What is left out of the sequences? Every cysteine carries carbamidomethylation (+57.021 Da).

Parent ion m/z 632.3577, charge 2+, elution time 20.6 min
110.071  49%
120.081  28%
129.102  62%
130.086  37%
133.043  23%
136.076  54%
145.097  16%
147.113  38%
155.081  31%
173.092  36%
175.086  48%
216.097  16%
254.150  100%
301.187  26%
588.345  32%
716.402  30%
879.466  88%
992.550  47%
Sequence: ATVIYQGERVK (0.99)
PTMs: none
Chemical formula: C56H94N16O17
Monoisotopic mass: 1262.6983 Da
Precursor error: +2.0 ppm
Bond coverage: 6 of 10
Protein: Beta-2-glycoprotein 1 (APOH, F6Z041)
Residues: 271-281
Organism: Equus caballus
Order not fixed by the main ion series: A1-T2, G7-V10
Peak annotations:
129.102  y1-H2O
130.086  y1-NH3
136.076  immonium Y
145.097  a2
147.113  y1
155.081  b2-H2O
173.092  b2
254.150  b3-H2O
588.345  y5
716.402  y6
879.466  y7
992.550  y8

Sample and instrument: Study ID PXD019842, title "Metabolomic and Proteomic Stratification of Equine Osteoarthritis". This sample is of Equus caballus origin. Conditions of this sample: material: synovial fluid; extract: ProteoMiner depleted. Protease for the digest: trypsin. Tandem mass spectra were obtained on Q Exactive.